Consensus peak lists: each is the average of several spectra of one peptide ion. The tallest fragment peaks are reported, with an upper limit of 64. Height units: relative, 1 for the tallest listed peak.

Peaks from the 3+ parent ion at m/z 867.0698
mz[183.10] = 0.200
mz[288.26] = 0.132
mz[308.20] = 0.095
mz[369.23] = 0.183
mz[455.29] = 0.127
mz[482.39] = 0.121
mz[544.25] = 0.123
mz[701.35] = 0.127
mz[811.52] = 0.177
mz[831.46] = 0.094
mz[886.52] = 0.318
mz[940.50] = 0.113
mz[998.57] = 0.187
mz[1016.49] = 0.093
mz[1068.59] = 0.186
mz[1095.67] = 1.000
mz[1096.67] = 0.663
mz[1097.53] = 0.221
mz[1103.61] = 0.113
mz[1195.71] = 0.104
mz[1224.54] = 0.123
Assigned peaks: 308.20 = b3-H2O, 482.39 = b5, 811.52 = b8, 940.50 = b9, 998.57 = y9, 1068.59 = b11, 1095.67 = y10, 1096.67 = y10 M+1, 1224.54 = y11
Interpretation: LPDGVSLEEGAM(+15.99)C(+57.02)EPLSVGVHAC(+57.02)R (very likely)
PTMs: oxidation on M12, carbamidomethylation on C13 and carbamidomethylation on C23 | Formula: C107H175N31O38S3 | Intensity explained: 59% | Bonds covered: 7 of 23

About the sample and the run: Source species: Zea mays. The method of fragmentation was HCD. The fragment scans are low resolution (about ±0.5 m/z).